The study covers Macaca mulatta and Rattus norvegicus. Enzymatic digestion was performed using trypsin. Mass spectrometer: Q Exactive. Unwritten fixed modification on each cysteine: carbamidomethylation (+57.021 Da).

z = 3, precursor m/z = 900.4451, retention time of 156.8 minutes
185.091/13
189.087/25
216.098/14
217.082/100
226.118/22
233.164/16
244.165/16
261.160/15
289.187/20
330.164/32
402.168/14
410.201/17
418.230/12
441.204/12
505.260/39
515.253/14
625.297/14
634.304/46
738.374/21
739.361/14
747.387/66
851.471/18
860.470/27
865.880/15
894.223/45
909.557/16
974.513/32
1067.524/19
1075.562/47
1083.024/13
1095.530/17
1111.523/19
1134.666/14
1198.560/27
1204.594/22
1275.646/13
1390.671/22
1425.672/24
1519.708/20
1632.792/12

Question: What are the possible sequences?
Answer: SEIPSPQSQLLEDAETNLLESEAAK
Confidence: very strong

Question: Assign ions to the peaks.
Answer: 289.187 = y(3), 418.230 = y(4), 505.260 = y(5), 634.304 = y(6), 747.387 = y(7), 860.470 = y(8), 974.513 = y(9), 1075.562 = y(10), 1204.594 = y(11), 1275.646 = y(12), 1390.671 = y(13), 1519.708 = y(14), 1632.792 = y(15), 217.082 = b(2), 330.164 = b(3), 739.361 = b(7), 189.087 = a(2), 185.091 = int(PS), 216.098 = int(QS), 226.118 = int(PQ), 410.201 = int(PSPQ), 625.297 = int(PSPQSQ)

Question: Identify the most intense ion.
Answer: m/z 217.082 is labelled b(2), which refers to the first 2 residues (SE), charge 1+.

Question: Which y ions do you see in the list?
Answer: y3, y4, y5, y6, y7, y8, y9, y10, y11, y12, y13, y14 and y15.